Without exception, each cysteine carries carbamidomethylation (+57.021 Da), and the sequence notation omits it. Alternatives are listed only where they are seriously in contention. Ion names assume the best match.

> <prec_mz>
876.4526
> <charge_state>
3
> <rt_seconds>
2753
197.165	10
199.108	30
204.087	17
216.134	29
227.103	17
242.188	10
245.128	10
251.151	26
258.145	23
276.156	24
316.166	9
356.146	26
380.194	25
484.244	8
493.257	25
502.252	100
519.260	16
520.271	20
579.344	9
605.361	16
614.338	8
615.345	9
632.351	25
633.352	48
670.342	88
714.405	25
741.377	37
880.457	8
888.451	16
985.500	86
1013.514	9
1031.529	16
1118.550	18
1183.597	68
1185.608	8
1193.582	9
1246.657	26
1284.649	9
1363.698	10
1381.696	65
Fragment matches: 276.16: y2 +EK | 502.25: y4 +PE | 670.34: y6 +PA | 741.38: y7 +A | 888.45: y8 +F | 985.50: y9 +P | 493.26: y9++ | 1183.60: y11 +PT | 1284.65: y12 +T | 1381.70: y13 +P | 1193.58: y22++ | 242.19: b2 +KI | 714.41: b6 | 1031.53: b9 +TSE | 1118.55: b10 +S | 1246.66: b11 +K | 258.15: y2-H2O | 484.24: y4-H2O | 1363.70: y13-H2O | 1013.51: b9-H2O | 199.11: int(PT) | 216.13: int(SK) | 227.10: int(PE) | 245.13: int(PF) | 316.17: int(PFA) | 356.15: int(PEE)
Sequence: KIEETLTSESKPTPTPFAPAPEEK
Est. probability: 0.99
Molecular formula: C117H187N27O41; Precursor error: -0.7 ppm; Share of listed intensity explained: 76%; Bonds covered: 13 of 23; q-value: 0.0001; Stretches of unproven order: K1-I2, E3-L6, T7-E9, P14-T15, P19-A20, P21-E22, E23-K24

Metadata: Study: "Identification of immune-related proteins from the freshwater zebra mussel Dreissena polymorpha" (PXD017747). Taxonomy: Dreissena polymorpha. The peptides come from proteins digested with trypsin. The instrument used was Q Exactive HF.